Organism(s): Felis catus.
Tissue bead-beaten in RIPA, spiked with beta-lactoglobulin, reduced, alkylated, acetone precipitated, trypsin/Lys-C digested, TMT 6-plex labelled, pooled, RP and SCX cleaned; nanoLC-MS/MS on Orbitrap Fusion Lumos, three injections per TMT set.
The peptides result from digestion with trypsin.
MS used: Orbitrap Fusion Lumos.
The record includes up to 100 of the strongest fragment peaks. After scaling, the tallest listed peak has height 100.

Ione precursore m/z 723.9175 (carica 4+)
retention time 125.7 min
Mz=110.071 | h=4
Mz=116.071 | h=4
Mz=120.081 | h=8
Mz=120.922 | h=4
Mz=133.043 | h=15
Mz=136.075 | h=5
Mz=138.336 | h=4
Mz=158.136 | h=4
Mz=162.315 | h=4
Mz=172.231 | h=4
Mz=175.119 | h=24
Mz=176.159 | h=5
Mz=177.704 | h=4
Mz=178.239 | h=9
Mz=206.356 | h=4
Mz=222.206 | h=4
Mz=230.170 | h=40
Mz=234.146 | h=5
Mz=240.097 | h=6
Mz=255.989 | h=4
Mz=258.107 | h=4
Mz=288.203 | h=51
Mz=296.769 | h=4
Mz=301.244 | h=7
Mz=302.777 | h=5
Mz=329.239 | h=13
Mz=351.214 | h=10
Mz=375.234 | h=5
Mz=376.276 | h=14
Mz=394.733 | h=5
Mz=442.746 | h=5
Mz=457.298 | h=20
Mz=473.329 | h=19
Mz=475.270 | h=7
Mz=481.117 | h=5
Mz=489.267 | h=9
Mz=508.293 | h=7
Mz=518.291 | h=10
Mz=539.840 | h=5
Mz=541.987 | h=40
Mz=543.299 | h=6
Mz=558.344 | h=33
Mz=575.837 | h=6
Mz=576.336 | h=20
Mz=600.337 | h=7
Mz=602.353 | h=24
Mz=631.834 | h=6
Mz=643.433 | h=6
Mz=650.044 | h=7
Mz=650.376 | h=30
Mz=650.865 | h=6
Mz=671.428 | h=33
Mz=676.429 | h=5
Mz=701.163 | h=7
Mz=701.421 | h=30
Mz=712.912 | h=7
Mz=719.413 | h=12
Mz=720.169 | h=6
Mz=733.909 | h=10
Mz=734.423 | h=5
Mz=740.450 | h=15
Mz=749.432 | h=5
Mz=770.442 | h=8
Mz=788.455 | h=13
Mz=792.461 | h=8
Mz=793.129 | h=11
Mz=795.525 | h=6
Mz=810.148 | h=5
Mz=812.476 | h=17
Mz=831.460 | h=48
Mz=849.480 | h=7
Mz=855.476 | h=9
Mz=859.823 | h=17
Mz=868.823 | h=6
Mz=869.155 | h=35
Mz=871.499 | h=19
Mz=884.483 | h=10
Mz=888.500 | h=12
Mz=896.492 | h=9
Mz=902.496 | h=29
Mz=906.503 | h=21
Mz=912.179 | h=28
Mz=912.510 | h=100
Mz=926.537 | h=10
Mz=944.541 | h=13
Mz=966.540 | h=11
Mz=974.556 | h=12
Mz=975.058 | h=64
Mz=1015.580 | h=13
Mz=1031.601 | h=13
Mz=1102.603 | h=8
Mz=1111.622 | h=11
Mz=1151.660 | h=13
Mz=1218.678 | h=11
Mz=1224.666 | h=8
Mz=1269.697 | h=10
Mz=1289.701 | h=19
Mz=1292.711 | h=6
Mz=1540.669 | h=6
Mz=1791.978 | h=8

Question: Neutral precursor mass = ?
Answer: Multiplying (m/z − 1.00728) by 4 gives a neutral mass of 2891.641 Da.

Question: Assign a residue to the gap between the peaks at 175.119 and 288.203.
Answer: Gap of 113.084 observed, consistent with residue mass 113.084 for leucine or isoleucine (L/I).

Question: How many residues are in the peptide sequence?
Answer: It contains 18 residues.

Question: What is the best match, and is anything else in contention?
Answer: [+229.1629]-VQTLC[+57.0215]LPLDK[+229.1629]DK[+229.1629]FETELR
ID confidence: 99%

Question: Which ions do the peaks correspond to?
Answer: 120.081 -> imm F; 133.043 -> imm C(cam); 175.119 -> y_1; 230.170 -> whole tag; 288.203 -> y_2; 301.244 -> a_1; 329.239 -> b_1; 457.298 -> b_2; 518.291 -> y_4; 541.987 -> y_9 3+; 558.344 -> b_3; 576.336 -> y_7 2+; 643.433 -> a_4; 650.376 -> y_12 3+; 671.428 -> b_4; 719.413 -> precursor-H2O 4+; 792.461 -> b_14 3+; 812.476 -> y_9 2+; 831.460 -> b_5; 855.476 -> y_17 3+; 869.155 -> b_16 3+; 871.499 -> b_11 2+; 926.537 -> y_11 2+; 944.541 -> b_6; 966.540 -> y_12-NH3 2+; 975.058 -> y_12 2+; 1031.601 -> y_13 2+; 1102.603 -> y_14-H2O 2+; 1111.622 -> y_14 2+; 1151.660 -> y_7; 1218.678 -> y_16 2+; 1269.697 -> b_9

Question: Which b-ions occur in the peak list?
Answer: b1, b2, b3, b4, b5, b6, b9, b11, b14 and b16.

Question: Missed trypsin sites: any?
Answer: 2 found, after K10 and K12.